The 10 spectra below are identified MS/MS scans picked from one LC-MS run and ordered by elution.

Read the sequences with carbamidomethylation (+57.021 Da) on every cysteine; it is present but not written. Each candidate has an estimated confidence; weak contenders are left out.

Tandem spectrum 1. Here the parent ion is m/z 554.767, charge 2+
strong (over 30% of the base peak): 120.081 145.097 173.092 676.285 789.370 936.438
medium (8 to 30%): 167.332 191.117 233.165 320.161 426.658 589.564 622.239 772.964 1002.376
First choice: TAFIDENNGK 90%
Chemical formula: C47H73N13O18
Calculated monoisotopic mass: 1107.5197 Da
Residues whose order the peaks leave open: T1-A2, D5-K10
Annotated peaks: 120.081 imm F, 145.097 a2, 173.092 b2, 320.161 b3, 676.285 y6, 789.370 y7, 936.438 y8

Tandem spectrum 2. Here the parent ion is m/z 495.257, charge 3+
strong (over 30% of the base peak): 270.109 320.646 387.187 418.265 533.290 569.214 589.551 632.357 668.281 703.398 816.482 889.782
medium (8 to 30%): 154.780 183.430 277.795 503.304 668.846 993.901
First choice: MQDHGVIAVDTAVK 90%
Chemical formula: C63H106N18O21S
Calculated monoisotopic mass: 1482.7501 Da
Residues whose order the peaks leave open: M1-G5, T11-K14
Annotated peaks: 387.187 int. AVDT, 418.265 y4, 533.290 y5, 569.214 b5, 632.357 y6, 668.281 b6, 703.398 y7, 816.482 y8

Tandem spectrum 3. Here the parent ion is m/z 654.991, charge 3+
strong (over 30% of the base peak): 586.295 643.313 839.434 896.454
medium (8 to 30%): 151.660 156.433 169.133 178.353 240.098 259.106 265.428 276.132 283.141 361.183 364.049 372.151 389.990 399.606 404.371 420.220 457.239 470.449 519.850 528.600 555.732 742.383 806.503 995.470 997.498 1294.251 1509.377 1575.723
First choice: GEQGIQGPAGATGPVGPQGER 90%
Chemical formula: C81H131N27O30
Calculated monoisotopic mass: 1961.9555 Da
Residues whose order the peaks leave open: G1-G4, I5-A11, P17-Q18, G19-R21
Annotated peaks: 283.141 int. QGP, 361.183 y3, 372.151 b4, 420.220 y8^2, 586.295 y5, 643.313 y6, 742.383 y7, 839.434 y8, 896.454 y9, 997.498 y10

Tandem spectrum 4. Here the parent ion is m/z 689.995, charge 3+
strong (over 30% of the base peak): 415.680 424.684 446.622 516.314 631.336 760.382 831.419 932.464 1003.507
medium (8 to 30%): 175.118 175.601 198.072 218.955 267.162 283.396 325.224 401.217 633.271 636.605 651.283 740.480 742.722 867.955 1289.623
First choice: QHAENAQSAQATAEDVLER 99%
Chemical formula: C83H134N28O34
Calculated monoisotopic mass: 2066.9617 Da
Residues whose order the peaks leave open: Q1-A6, S8-Q10, V16-E18
Annotated peaks: 175.118 y1, 424.684 b8-18^2, 516.314 y4, 631.336 y5, 633.271 b6-18, 651.283 b6, 760.382 y6, 831.419 y7, 932.464 y8, 1003.507 y9, 1289.623 y12

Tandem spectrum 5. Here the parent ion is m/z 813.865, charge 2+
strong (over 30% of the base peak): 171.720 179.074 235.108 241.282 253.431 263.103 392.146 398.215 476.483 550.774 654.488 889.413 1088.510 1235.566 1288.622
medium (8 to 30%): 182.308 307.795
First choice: DFEFAQSQFEHNK 90%
Chemical formula: C73H99N19O24
Calculated monoisotopic mass: 1625.7110 Da
Residues whose order the peaks leave open: D1-F2, A5-Q6, S7-E10, H11-K13
Annotated peaks: 235.108 a2, 263.103 b2, 392.146 b3, 398.215 y3, 889.413 y7, 1088.510 y9, 1235.566 y10

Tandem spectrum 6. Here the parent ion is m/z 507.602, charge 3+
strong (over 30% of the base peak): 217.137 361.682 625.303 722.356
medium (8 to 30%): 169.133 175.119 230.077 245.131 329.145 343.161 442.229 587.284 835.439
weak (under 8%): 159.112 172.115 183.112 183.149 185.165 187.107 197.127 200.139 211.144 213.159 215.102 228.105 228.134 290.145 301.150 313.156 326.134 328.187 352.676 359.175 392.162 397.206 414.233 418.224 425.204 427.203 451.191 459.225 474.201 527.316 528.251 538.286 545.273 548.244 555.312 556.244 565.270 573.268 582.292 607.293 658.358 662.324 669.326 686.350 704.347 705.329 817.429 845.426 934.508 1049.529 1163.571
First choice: IMINDVLPPTHDR 99%
Chemical formula: C66H109N19O20S
Calculated monoisotopic mass: 1519.7817 Da
Residues whose order the peaks leave open: none
Annotated peaks: 175.119 y1, 183.149 int. LP-28, 185.165 int. VL-28, 187.107 int. DV-28, 200.139 int. IN-28, 211.144 int. LP, 213.159 int. VL, 215.102 int. DV, 217.137 a2, 228.134 int. IN, 230.077 int. ND, 245.131 b2, 290.145 y2, 313.156 y5^2, 328.187 int. DVL, 329.145 int. NDV, 343.161 int. IND, 352.676 y6-18^2, 359.175 int. MIN, 361.682 y6^2, 418.224 y7^2, 427.203 y3, 442.229 int. INDV, 451.191 int. PTHD, 474.201 int. MIND, 528.251 y4, 548.244 int. PPTHD, 582.292 y10^2, 587.284 b5, 607.293 y5-18, 625.303 y5, 658.358 a6, 669.326 b6-17, 686.350 b6, 704.347 y12^2, 705.329 y6-17, 722.356 y6, 817.429 y7-18, 835.439 y7, 934.508 y8, 1049.529 y9, 1163.571 y10

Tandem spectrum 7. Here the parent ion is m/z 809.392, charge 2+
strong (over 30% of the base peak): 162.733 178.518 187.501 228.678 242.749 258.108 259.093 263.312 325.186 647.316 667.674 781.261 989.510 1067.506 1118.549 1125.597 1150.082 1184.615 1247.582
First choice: EAGLEESGVVDAWQK 90%
Chemical formula: C70H108N18O26
Calculated monoisotopic mass: 1616.7682 Da
Residues whose order the peaks leave open: E1-G3, S7-V10, D11-K15
Annotated peaks: 258.108 b3, 647.316 y5, 989.510 y9, 1118.549 y10, 1247.582 y11

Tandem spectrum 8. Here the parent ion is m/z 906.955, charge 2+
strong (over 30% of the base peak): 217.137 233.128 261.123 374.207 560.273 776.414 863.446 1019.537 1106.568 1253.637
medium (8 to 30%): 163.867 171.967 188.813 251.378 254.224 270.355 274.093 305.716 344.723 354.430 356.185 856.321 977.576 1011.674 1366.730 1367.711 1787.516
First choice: GEPYLFSGVSPSTISGSK 90%
Chemical formula: C81H125N19O28
Calculated monoisotopic mass: 1811.8941 Da
Residues whose order the peaks leave open: G1-Y4, G8-V9, P11-K18
Annotated peaks: 233.128 int. PY-28, 261.123 int. PY, 374.207 int. PYL, 560.273 b5, 776.414 y8, 863.446 y9, 1019.537 y11, 1106.568 y12, 1253.637 y13, 1366.730 y14

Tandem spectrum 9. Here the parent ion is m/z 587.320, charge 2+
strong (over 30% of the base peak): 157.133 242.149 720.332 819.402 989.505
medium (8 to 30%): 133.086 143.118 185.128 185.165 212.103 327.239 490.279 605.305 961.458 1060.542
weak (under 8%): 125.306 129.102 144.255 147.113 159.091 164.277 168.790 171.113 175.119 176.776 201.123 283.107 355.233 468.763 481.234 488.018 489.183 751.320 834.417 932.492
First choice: LAGIVDDMLAR 99%
Chemical formula: C50H88N14O16S
Calculated monoisotopic mass: 1172.6223 Da
Residues whose order the peaks leave open: M8-A10
Annotated peaks: 143.118 int. GI-28, 157.133 a2, 171.113 int. GI, 175.119 y1, 185.128 b2, 242.149 b3, 327.239 a4, 355.233 b4, 490.279 y4, 605.305 y5, 720.332 y6, 819.402 y7, 932.492 y8, 989.505 y9, 1060.542 y10

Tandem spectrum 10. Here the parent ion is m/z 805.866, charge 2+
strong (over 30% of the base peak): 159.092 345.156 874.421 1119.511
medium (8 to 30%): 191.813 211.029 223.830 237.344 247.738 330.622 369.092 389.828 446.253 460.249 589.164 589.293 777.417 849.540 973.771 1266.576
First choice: TGWFNMGDLEGQQK 90%
Chemical formula: C70H103N19O23S
Calculated monoisotopic mass: 1609.7195 Da
Residues whose order the peaks leave open: T1-W3, N5-M6, G7-L9, G11-K14
Annotated peaks: 159.092 imm W, 345.156 b3, 460.249 y4, 589.293 y5, 874.421 y8, 1119.511 y10, 1266.576 y11

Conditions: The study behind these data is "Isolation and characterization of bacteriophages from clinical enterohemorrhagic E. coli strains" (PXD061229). Experimental condition: organism: Escherichia phage; strain: phi315; material: CsCl-purified phage particles; shiga toxin gene: absent. Protease used: trypsin. MS instrument: Orbitrap Fusion Lumos | fragmentation: HCD.